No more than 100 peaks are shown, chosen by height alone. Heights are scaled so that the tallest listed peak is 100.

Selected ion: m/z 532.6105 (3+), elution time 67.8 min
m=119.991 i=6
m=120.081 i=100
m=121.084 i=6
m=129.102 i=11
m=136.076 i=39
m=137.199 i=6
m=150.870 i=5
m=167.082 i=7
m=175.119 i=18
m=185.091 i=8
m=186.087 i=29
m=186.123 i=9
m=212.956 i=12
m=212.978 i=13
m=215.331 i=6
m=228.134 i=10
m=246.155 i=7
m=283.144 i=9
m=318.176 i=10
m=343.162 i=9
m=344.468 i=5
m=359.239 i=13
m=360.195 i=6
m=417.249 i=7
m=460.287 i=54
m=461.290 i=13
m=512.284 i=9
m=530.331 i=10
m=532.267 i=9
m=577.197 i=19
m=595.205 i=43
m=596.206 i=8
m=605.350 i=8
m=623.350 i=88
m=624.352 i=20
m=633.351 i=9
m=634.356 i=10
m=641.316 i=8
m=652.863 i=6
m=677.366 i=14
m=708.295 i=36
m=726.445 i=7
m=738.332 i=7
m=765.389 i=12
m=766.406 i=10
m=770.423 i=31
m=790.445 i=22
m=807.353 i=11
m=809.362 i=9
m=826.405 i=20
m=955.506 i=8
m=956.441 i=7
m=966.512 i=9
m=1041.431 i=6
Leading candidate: ANINVENAFYTLAR
Assignment confidence: 0.99
Mods: none; Molecular formula: C71H110N20O22; Intensity explained: 57%; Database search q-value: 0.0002; From protein: Ras-related protein Rab-8A (RAB8A, A4FV54); Residues: 154-167; Taxon: Bos taurus; Precursor neutral mass: 1594.810 Da; Order not shown by the fragments: A1-N2, I3-V5, N7-A8
Fragment ions: 120.08 imm F, 121.08 imm F 13C, 136.08 imm Y, 175.12 y1, 186.09 b2, 228.13 NI internal, 246.16 y2, 343.16 NVE internal, 359.24 y3, 460.29 y4, 461.29 y4 13C, 512.28 b5, 623.35 y5, 624.35 y5 13C, 641.32 b6, 738.33 b7-NH3, 770.42 y6, 826.41 b8, 955.51 y8, 956.44 b9-NH3

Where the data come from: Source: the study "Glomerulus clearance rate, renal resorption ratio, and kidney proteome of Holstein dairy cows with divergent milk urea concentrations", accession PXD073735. Sample: Bos taurus. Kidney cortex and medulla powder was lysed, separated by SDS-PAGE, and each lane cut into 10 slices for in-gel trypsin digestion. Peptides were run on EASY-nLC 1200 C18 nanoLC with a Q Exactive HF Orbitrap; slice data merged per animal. Conditions of this sample: strain: German Holstein; material: kidney cortex and medulla; medium: total mixed ration, 15% crude protein. Protein digestion was performed with trypsin. The data come from Q Exactive HF.